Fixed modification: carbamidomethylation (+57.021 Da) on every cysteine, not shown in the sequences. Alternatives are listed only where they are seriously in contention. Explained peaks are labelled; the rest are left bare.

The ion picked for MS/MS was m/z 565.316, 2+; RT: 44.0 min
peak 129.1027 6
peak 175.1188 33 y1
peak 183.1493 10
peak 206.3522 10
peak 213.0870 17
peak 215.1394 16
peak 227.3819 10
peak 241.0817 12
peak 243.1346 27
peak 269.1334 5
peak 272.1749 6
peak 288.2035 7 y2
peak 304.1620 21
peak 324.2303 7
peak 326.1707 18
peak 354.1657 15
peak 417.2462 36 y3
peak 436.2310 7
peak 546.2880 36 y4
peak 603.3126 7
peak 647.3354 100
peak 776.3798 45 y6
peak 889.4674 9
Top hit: KKPTEEEIR [secure]
Elemental formula: C48H84N14O17
Explained intensity: 34%
Bond coverage: 5 of 8
Protein match: tRNA endonuclease ANKZF1 (ANKZF1, Q9H8Y5)
Position in protein: 374-382
Taxon: Homo sapiens
Measured neutral mass: 1128.617 Da
Stretches of unproven order: K1-P3, T4-E5

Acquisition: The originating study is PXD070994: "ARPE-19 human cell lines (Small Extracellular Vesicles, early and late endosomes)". Organism(s): Homo sapiens. Recorded for this sample: strain: ARPE-19; material: late endosomes; genotype: wild type. For digestion, trypsin was used. Instrument for these spectra: Q Exactive HF.